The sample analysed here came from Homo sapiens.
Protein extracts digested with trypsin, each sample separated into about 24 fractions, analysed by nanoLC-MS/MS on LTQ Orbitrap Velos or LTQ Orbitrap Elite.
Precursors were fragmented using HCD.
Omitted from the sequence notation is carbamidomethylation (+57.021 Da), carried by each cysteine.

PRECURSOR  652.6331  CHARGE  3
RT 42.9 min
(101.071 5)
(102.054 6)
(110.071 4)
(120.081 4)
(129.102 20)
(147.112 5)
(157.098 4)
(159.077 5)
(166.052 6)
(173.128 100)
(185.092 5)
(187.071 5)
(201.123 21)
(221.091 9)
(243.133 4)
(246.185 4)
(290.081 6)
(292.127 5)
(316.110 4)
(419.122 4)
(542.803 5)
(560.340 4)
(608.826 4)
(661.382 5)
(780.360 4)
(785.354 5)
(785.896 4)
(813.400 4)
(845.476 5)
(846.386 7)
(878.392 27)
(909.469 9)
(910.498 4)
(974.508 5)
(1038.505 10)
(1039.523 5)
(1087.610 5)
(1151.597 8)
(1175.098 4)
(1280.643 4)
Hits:
- TVGEECELETM[+15.9949]TGEKVK | 99%
Modified residues: oxidation on M11; Error: -4.5 ppm; Intensity explained: 78%; From protein: Fatty acid-binding protein, liver (FABP1, P07148); Position in protein: 64-80; Measured neutral mass: 1954.877 Da; Order not shown by the fragments: T1-V2, G3-E4, E5-C6, T10-M11, G13-K15
Peak assignments:
147.112 → y1
246.185 → y2
560.340 → y5
661.382 → y6
909.469 → y8
1038.505 → y9
1151.597 → y10
1280.643 → y11
785.354 → y13 2+
878.392 → y15 2+
201.123 → b2
129.102 → y1-H2O
845.476 → y8-CH4SO
974.508 → y9-CH4SO
846.386 → y15-CH4SO 2+
173.128 → a2
157.098 → internal VG
159.077 → internal TG
187.071 → internal GE
243.133 → internal EL
290.081 → internal EC
316.110 → internal GEE
419.122 → internal EEC
102.054 → E immonium